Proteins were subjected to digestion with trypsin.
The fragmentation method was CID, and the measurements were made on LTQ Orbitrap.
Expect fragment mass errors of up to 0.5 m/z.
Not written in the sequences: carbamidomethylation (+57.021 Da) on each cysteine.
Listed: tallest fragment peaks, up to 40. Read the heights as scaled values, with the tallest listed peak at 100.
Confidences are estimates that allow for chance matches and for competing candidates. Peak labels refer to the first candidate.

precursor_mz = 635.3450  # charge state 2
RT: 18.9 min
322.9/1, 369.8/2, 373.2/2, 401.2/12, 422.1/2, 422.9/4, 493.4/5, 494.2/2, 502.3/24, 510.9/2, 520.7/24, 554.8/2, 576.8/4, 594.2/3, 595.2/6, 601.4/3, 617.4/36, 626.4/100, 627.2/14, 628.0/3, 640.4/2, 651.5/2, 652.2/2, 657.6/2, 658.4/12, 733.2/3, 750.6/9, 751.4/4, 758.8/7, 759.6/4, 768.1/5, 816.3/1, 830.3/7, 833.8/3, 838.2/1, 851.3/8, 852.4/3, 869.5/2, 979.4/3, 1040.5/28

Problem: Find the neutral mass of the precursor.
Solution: That works out to 1268.675 Da: (m/z − 1.00728) × 2.

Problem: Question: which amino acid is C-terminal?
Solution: Arginine, i.e. R.

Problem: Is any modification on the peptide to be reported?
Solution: The answer is no.

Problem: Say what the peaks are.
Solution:
401.2	y3+
502.3	y4+
601.4	y5+
658.4	y6+
830.3	y8+
1040.5	y10+
520.7	y10++
869.5	b9+
493.4	b5-H2O+
594.2	b6-H2O+
595.2	b6-NH3+
651.5	b7-H2O+
750.6	b8-H2O+
851.3	b9-H2O+
626.4	precursor-H2O++

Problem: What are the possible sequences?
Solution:
1. QTPLATGVTPER (confidence 99%)

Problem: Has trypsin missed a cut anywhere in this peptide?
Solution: Zero missed sites.